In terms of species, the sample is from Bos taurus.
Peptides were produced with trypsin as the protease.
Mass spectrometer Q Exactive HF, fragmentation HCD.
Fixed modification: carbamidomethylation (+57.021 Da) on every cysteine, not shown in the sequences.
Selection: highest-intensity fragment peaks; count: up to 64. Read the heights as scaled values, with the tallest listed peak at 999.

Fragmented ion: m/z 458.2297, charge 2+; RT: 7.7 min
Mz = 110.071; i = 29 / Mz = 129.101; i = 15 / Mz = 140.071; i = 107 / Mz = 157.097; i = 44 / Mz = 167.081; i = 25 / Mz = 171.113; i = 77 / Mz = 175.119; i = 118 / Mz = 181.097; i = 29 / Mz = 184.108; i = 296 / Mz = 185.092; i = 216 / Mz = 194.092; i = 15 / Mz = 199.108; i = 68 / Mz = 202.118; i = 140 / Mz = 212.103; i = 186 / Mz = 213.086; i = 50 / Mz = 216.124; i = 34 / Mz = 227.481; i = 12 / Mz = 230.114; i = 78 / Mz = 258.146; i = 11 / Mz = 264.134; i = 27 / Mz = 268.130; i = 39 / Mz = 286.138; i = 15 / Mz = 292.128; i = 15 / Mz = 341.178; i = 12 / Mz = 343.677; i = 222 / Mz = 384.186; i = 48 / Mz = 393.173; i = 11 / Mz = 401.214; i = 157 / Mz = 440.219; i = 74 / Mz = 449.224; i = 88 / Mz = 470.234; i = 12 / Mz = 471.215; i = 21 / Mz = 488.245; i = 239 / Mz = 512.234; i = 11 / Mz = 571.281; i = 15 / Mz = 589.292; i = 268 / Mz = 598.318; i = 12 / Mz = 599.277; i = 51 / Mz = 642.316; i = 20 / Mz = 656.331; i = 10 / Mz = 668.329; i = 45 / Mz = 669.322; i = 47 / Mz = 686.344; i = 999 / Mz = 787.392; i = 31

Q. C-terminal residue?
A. R = arginine.

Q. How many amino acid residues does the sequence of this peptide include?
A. Its length is 8 residues.

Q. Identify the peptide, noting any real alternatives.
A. QTPTSPER
Estimated confidence: almost certain
Not ruled out: -

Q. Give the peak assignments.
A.
mz,ion
157.097,internal-SP-CO
167.081,internal-SP-H2O
171.113,internal-TP-CO
175.119,y1
181.097,internal-TP-H2O
185.092,internal-SP
199.108,internal-TP
202.118,a2
212.103,b2-H2O
213.086,b2-NH3
230.114,b2
268.130,internal-PTS-H2O
286.138,internal-PTS
343.677,y6 2+
384.186,y3-NH3
401.214,y3
449.224,precursor-H2O 2+
470.234,y4-H2O
471.215,y4-NH3
488.245,y4
512.234,internal-PTSPE
571.281,y5-H2O
589.292,y5
668.329,y6-H2O
669.322,y6-NH3
686.344,y6
787.392,y7

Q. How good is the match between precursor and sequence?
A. The calculated m/z comes out at 458.2302, for an error of -1.0 ppm.

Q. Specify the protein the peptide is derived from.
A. IF rod domain-containing protein (KRT13, A0A3Q1LJB2), residues 139 to 146.

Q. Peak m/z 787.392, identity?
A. m/z: 787.392 | Ion: y7 | Description: the last 7 residues (TPTSPER), charge 1+